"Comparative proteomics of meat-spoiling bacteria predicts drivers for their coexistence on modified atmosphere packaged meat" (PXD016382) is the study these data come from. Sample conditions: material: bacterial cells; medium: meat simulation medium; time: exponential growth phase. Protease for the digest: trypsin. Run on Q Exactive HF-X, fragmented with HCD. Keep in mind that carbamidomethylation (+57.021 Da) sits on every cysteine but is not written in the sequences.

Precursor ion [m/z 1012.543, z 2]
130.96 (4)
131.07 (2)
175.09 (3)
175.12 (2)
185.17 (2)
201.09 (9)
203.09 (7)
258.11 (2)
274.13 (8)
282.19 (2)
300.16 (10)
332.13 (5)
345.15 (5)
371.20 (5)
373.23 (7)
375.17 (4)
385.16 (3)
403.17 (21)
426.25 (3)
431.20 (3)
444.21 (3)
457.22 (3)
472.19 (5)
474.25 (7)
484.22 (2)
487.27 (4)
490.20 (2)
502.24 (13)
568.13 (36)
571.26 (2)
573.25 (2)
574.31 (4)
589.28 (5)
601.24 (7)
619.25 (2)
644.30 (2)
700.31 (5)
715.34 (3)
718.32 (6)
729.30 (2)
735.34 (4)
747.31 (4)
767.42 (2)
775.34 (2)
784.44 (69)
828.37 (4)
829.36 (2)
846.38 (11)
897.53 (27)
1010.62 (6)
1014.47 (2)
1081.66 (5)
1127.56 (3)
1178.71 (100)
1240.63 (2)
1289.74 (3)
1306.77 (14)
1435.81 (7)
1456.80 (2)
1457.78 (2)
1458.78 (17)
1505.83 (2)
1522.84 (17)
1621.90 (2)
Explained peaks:
| m/z | ion |
|---|---|
| 175.12 | y1 |
| 373.23 | y3 |
| 487.27 | y4 |
| 574.31 | y5 |
| 784.44 | y7 |
| 897.53 | y8 |
| 1010.62 | y9 |
| 1081.66 | y10 |
| 1178.71 | y11 |
| 1306.77 | y12 |
| 1435.81 | y13 |
| 1522.84 | y14 |
| 1621.90 | y15 |
| 203.09 | b2 |
| 274.13 | b3 |
| 403.17 | b4 |
| 502.24 | b5 |
| 589.28 | b6 |
| 718.32 | b7 |
| 846.38 | b8 |
| 1014.47 | b10 |
| 1127.56 | b11 |
| 1240.63 | b12 |
| 767.42 | y7-NH3 |
| 1289.74 | y12-NH3 |
| 1505.83 | y14-NH3 |
| 385.16 | b4-H2O |
| 484.22 | b5-H2O |
| 571.26 | b6-H2O |
| 700.31 | b7-H2O |
| 828.37 | b8-H2O |
| 829.36 | b8-NH3 |
| 175.09 | a2 |
| 375.17 | a4 |
| 474.25 | a5 |
| 201.09 | int(AE) |
| 258.11 | int(EQ) |
| 282.19 | int(PAI) |
| 300.16 | int(AEV) |
| 332.13 | int(MAE) |
| 345.15 | int(SEQ) |
| 431.20 | int(MAEV) |
| 444.21 | int(VSEQ) |
Sequence: AMAEVSEQPAIIPLSNPTR
ID confidence: 0.99
Runners-up: none
Elemental formula: C87H146N24O29S
Share of listed intensity explained: 80%
Bonds covered: 15 of 18
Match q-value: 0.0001
Order not fixed by the main ion series: A1-M2, P13-L14, P17-T18